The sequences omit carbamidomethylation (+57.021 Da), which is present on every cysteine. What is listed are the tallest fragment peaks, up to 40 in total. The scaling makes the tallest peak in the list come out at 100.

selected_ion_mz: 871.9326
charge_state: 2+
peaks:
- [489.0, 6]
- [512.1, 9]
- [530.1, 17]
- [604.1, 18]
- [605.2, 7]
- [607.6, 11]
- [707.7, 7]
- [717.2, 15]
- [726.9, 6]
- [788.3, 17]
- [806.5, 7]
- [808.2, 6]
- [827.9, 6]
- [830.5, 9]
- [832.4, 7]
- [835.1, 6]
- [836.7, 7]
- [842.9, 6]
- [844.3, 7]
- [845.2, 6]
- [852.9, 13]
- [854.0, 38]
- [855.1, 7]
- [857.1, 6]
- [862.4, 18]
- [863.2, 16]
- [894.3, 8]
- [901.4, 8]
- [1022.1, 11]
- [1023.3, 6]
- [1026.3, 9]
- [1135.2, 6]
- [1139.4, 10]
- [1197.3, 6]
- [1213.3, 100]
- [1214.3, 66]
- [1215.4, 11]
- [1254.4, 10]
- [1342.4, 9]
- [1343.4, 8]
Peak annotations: 489.0 is y4; 604.1 is y5; 717.2 is y6; 788.3 is y7; 901.4 is y8; 1213.3 is y11; 607.6 is y11++; 1342.4 is y12; 530.1 is b5; 1026.3 is b10; 1139.4 is b11; 1254.4 is b12; 512.1 is b5-H2O; 605.2 is y5 13C; 1214.3 is y11 13C; 1343.4 is y12 13C
Ranked matches:
* IGETEPSQLAIDENAR, probability 0.90
Matched intensity: 59% | Backbone bonds with an ion: 7 of 15 | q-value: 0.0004 | Protein: Fructose-bisphosphate aldolase (KP509_28G014000, A0A8T2R9S8) | Residues: 149-164 | Residues whose order the peaks leave open: I1-T4, P6-Q8, E13-R16

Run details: Sampled organism(s): Ceratopteris richardii. Sample conditions: run type: fraction series; material: frond extract; extract: native extract, size exclusion chromatography. Proteins were proteolysed with trypsin. The peptides were measured on Orbitrap Fusion. Expect fragment mass errors of up to 0.5 m/z.